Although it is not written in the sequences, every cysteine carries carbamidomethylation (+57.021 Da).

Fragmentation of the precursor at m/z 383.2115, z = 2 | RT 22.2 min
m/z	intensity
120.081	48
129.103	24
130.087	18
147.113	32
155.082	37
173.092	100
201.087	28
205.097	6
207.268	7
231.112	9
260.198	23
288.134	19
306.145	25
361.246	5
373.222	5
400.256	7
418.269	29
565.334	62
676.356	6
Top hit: AEFGTLK [99%]
Modified residues: none
Error: +2.1 ppm
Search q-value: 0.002
Protein match: THO complex subunit 4 (ALYREF, Q86V81)
Species: Homo sapiens
Precursor neutral mass: 764.408 Da
Termini: one end was not made by the enzyme
Order not shown by the fragments: A1-E2
Fragment assignments: imm F = 120.08, y1-H2O = 129.10, y1-NH3 = 130.09, y1 = 147.11, a2 = 173.09, b2 = 201.09, int. FG = 205.10, y2 = 260.20, int. FGT-H2O = 288.13, int. FGT = 306.15, y3 = 361.25, y4-H2O = 400.26, y4 = 418.27, y5 = 565.33

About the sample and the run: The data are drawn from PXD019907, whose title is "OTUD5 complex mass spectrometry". Source species: Homo sapiens. The sample: strain: Hep3B; material: nuclear extract; genotype: stable Flag-OTUD5 overexpression; treatment: bait: Flag-OTUD5; medium: DMEM with 10% FBS; extract: anti-Flag M2 immunoprecipitation. Enzymatic digestion was performed using trypsin. Instrument = Q Exactive HF; fragmentation = HCD.